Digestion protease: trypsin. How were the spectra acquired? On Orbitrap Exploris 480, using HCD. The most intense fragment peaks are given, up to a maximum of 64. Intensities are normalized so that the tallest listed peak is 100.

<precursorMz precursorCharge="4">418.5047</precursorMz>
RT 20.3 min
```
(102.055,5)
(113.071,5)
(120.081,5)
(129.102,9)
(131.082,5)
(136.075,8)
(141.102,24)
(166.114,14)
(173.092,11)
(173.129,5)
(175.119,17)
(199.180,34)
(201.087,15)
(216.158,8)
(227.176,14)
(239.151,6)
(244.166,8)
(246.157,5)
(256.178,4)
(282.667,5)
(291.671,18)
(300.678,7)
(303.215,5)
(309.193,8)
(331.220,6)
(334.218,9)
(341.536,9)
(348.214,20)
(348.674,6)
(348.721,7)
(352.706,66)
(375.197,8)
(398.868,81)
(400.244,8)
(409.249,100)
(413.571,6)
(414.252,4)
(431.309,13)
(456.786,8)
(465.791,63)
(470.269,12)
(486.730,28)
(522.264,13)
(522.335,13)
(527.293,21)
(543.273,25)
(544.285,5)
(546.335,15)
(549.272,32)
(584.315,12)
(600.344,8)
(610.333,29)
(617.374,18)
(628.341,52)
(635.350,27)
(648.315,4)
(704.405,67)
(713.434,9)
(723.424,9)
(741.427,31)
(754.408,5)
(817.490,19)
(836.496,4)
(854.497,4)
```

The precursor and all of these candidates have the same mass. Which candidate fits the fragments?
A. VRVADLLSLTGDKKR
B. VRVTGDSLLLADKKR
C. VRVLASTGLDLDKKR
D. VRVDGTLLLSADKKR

D
The b and y ions that match come to 11 for A, 10 for B, 6 for C and 18 for D.

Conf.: 0.99
Peaks accounted for: b2-NH3++ = 120.081, y1 = 175.119, LL-CO internal = 199.180, y3++ = 216.158, LL internal = 227.176, b2-NH3 = 239.151, b2 = 256.178, y5-NH3++ = 300.678, y2 = 303.215, y5++ = 309.193, y6++ = 352.706, y7-H2O++ = 400.244, y7++ = 409.249, y3 = 431.309, y8-H2O++ = 456.786, y8++ = 465.791, b4 = 470.269, y9++ = 522.335, b5 = 527.293, y4 = 546.335, y5-NH3 = 600.344, b6-H2O = 610.333, y5 = 617.374, b6 = 628.341, y6 = 704.405, a7 = 713.434, b7 = 741.427, y7 = 817.490, b8-H2O = 836.496